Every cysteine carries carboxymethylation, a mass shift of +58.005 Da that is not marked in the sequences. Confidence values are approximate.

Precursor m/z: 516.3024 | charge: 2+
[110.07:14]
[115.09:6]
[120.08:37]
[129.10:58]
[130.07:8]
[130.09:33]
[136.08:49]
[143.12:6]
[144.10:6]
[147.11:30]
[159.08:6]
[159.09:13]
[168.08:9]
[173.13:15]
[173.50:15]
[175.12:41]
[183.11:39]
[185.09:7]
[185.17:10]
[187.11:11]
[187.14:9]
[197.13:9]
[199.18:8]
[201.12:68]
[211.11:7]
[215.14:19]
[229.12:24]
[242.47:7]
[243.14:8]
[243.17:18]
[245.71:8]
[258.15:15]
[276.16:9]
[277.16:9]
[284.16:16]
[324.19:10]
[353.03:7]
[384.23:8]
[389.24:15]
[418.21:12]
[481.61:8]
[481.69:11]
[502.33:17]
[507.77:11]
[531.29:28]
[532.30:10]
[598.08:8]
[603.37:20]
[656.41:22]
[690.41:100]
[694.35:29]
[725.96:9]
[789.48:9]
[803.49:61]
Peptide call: EVISTLLEK
Conf.: 99%
Alternative assignments: none
Modifications: none
Monoisotopic mass: 1030.5910 Da
Mass error: -0.8 ppm
Bonds covered: 7 of 8
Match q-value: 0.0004
Protein: Unconventional myosin-IXb (MYO9B, Q13459)
Organism: Homo sapiens
Measured neutral mass: 1030.590 Da
Order not fixed by the main ion series: E1-V2
Peak annotations: 129.10: y1-18; 130.09: y1-17; 147.11: y1; 201.12: a2; 211.11: b2-18; 229.12: b2; 258.15: y2-18; 276.16: y2; 324.19: b3-18; 389.24: y3; 502.33: y4; 603.37: y5; 690.41: y6; 803.49: y7

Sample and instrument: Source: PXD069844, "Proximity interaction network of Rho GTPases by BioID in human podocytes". The material is from Homo sapiens. BioID proximity labelling in immortalized human podocytes with BirA-tagged RhoA, Rac1 and Cdc42 baits. Baits cover wild-type, nucleotide-free and constitutively active forms to map interactors of each nucleotide state. The sample: material: immortalized podocytes, streptavidin pulldown; treatment: BioID bait Cdc42; genotype: wild type. Protease used: trypsin. Acquired on Orbitrap Fusion.